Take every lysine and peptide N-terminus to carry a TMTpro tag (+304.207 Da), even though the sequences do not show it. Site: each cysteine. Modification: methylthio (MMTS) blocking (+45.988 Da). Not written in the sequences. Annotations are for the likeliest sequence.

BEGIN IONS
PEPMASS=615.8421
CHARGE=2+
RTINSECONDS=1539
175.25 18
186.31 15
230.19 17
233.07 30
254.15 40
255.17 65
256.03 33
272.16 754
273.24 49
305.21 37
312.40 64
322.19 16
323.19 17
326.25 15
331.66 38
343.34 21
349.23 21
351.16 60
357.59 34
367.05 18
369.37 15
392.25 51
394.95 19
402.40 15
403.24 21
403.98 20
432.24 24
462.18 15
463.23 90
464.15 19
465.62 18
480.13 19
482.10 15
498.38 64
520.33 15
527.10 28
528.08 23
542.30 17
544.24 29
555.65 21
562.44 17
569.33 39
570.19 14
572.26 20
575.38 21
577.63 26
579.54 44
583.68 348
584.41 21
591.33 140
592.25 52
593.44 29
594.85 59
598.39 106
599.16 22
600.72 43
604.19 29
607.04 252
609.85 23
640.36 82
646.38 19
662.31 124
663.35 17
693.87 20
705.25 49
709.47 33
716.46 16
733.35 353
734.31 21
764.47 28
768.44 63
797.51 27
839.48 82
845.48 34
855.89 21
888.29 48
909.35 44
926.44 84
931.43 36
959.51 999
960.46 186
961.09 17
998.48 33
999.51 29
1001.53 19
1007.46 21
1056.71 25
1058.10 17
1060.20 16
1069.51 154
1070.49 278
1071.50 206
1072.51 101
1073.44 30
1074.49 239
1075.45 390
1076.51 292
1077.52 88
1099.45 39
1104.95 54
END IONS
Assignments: 254.15 = y(2)-H2O | 255.17 = y(2)-NH3 | 272.16 = y(2) | 392.25 = b(1) | 463.23 = b(2) | 464.15 = b(2) isotope | 498.38 = y(4) | 569.33 = y(5) | 570.19 = y(5) isotope | 591.33 = b(3) | 592.25 = b(3) isotope | 607.04 = parent-H2O++ | 640.36 = y(6) | 662.31 = b(4) | 663.35 = b(4) isotope | 733.35 = b(5) | 734.31 = b(5) isotope | 768.44 = y(7) | 839.48 = y(8) | 959.51 = b(7) | 960.46 = b(7) isotope
Peptide: SAQAAPEPR, probability 99%
Modified residues: only the fixed ones
Theoretical neutral mass: 1229.6689 Da
Cleavages seen: 6 of 8
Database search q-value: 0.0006
Observed mass: 1229.670 Da
Order taken from the database: P6-E7, P8-R9

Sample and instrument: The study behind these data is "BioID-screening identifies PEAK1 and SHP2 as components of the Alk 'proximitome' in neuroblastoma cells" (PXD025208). Derived from Homo sapiens. enzyme=trypsin. Instrument: Orbitrap Fusion Lumos, CID. MS2 resolution: low (0.5 m/z tolerance).